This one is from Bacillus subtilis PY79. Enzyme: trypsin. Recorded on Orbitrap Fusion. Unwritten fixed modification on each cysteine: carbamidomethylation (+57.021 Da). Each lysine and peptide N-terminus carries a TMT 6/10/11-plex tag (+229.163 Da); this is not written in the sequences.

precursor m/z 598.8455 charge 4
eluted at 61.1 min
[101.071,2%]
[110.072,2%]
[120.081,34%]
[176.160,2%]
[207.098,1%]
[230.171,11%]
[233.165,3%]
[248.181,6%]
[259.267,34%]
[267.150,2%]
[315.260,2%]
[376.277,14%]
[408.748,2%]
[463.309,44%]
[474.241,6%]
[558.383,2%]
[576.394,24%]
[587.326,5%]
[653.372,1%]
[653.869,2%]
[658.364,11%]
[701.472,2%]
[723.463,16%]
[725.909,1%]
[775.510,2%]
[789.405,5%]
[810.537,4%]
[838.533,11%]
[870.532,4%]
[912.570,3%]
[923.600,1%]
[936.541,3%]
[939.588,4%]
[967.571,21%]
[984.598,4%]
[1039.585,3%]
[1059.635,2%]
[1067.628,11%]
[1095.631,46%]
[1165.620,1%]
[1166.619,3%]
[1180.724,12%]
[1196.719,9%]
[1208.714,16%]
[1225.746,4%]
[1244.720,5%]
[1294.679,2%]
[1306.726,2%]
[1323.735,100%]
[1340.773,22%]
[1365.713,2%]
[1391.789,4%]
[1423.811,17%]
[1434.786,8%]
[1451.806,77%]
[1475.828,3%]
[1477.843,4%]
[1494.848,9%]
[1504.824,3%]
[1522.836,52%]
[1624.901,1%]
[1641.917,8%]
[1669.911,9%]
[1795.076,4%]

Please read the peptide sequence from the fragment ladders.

Precursor m/z 598.8455 at 4+ works out to 2391.353 Da neutral mass.

In the y series, reading runs from the C-terminus and begins at water plus a proton (19.018):
y1 376.277: +357.259 = K(+229.16)
y2 463.309: +87.032 = S
y3 576.394: +113.085 = L/I
y4 723.463: +147.069 = F
y5 870.532: +147.069 = F
MH+ minus the last y ion: 1521.83 = a gap that this step does not resolve

The b ions, taken from the N-terminus, build up from a proton (1.007):
b2 701.472: +700.465 = a gap consistent with K(+229.16) + N, after taking off the terminal +229.16
b3 838.533: +137.061 = H
b4 967.571: +129.038 = E
b5 1095.631: +128.060 = Q
b6 1208.714: +113.083 = L/I
b7 1323.735: +115.021 = D
b8 1451.806: +128.071 = Q
b9 1522.836: +71.030 = A
b10 1669.911: +147.075 = F

What the steps support is {700.465}HEQLDQAFFLSK; they leave the rest open. Mass does not tell L from I, so L stands for either.

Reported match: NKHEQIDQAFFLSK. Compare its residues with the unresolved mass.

[TMT6plex]-NK[TMT6plex] accounts for the 700.465 gap (calc. 700.464).
The whole peptide comes to 2391.352 Da, against 2391.353 measured.

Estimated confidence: very strong
Ions assigned: {"101.071": "imm(Q)", "110.072": "imm(H)", "120.081": "imm(F)", "230.171": "intact tag", "376.277": "y1", "463.309": "y2", "558.383": "y3-H2O", "576.394": "y3", "653.372": "b7-H2O++", "653.869": "b7-NH3++", "701.472": "b2", "723.463": "y4", "810.537": "a3", "838.533": "b3", "870.532": "y5", "967.571": "b4", "1095.631": "b5", "1180.724": "a6", "1208.714": "b6", "1306.726": "b7-NH3", "1323.735": "b7", "1423.811": "a8", "1434.786": "b8-NH3", "1451.806": "b8", "1494.848": "a9", "1504.824": "b9-H2O", "1522.836": "b9", "1641.917": "a10", "1669.911": "b10"}